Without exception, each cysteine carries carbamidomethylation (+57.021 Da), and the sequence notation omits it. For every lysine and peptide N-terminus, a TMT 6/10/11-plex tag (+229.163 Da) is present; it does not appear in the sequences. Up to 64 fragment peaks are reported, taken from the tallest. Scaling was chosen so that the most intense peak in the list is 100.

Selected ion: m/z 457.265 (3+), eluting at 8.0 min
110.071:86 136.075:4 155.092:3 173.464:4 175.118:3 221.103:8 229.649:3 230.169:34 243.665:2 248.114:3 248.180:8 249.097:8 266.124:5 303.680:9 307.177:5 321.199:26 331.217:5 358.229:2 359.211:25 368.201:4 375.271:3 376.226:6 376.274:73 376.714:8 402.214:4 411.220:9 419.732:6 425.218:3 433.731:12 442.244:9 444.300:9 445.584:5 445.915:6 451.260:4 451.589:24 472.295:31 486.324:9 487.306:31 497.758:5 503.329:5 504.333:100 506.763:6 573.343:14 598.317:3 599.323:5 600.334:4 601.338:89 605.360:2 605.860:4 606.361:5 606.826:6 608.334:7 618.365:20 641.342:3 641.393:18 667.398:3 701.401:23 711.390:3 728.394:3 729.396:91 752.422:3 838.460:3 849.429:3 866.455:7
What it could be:
- EIEQHQK (0.99)
Calculated monoisotopic mass: 1368.7767 Da
Share of listed intensity explained: 80%
Bond coverage: 6 of 6
Organism: Chaetomium thermophilum
Measured neutral mass: 1368.773 Da
Order not fixed by the main ion series: none
Ions assigned:
110.07 imm(H)
230.17 intact tag
266.12 int. QH
321.20 y3++
331.22 a1
359.21 b1
376.27 y1
376.71 y4-NH3++
425.22 b5-NH3++
433.73 b5++
444.30 a2
451.26 parent-H2O+++
451.59 parent-NH3+++
472.30 b2
486.32 y2-H2O
487.31 y2-NH3
497.76 b6++
504.33 y2
573.34 a3
601.34 b3
641.39 y3
701.40 a4
711.39 b4-H2O
729.40 b4
752.42 y4-NH3
838.46 a5
849.43 b5-NH3
866.46 b5

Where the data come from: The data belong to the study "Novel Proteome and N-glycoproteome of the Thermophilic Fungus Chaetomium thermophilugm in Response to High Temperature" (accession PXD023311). The sample was prepared from Thermochaetoides thermophila. The sample: strain: CGMCC 3.17990; material: mycelium; medium: CCM medium; time: 3 days growth; temperature: 30, 50 and 55 °C mixed in one TMT set; fraction: 7. Protein digestion was performed with trypsin. Spectra were recorded on Q Exactive Plus using HCD fragmentation.